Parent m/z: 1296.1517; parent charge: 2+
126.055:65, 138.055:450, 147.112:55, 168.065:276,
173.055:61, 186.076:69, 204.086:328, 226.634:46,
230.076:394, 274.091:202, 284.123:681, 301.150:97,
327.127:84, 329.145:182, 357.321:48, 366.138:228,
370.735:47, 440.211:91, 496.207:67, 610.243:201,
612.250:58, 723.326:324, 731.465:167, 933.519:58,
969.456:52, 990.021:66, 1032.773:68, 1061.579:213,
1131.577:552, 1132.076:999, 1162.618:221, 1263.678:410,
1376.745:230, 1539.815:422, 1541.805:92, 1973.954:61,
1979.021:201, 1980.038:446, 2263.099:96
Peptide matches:
#1 DGGVPADPDNIYLTTGASDGISTILK via the M+1 peak (prob. 0.90)
PTMs: none; Elemental formula: C112H180N28O42; Intensity explained: 69%; Bond coverage: 12 of 25; Protein: Alanine aminotransferase 2 (GPT2, Q8TD30); Location: 171-196; Organism: Homo sapiens; Precursor neutral mass: 2590.289 Da (M+1 peak)
Fragment matches: {"y1": 147.112, "b2": 173.055, "b3": 230.076, "internal-PAD": 284.123, "a4": 301.150, "internal-PDN": 327.127, "b4": 329.145, "internal-PDNI": 440.211, "internal-PADPDN": 610.243, "y7": 731.465, "y9": 933.519, "y19++": 990.021, "y11": 1061.579, "y22++": 1131.577, "y22++ iso1": 1132.076, "y12": 1162.618, "y13": 1263.678, "y14": 1376.745, "y15": 1539.815, "y19": 1979.021, "y19 iso1": 1980.038}

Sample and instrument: This one is from Homo sapiens. The sample: fraction: 06. Cleavage enzyme: trypsin. Fragmented by HCD.